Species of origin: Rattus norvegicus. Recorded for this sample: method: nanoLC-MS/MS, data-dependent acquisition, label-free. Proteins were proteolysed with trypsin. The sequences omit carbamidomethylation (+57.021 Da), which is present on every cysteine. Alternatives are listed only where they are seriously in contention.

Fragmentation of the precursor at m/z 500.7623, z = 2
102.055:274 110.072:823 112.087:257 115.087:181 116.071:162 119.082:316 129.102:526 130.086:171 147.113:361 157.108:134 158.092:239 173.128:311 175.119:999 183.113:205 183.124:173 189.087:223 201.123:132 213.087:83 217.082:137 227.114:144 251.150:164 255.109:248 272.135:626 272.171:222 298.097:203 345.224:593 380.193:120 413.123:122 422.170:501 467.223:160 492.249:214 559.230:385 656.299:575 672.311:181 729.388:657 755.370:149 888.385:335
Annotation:
175.119,y1
345.224,y3
729.388,y7
272.135,b2
656.299,b6
755.370,b7
157.108,y1-H2O
158.092,y1-NH3
255.109,b2-NH3
492.249,prec-NH3 2+
112.087,imm. R-NH3
Peptide candidates: {"RDPATDVAR": "95%"}
Calculated monoisotopic mass: 999.5098 Da | Explained intensity: 41% | Cleavages seen: 4 of 8 | Protein's organism: Rattus norvegicus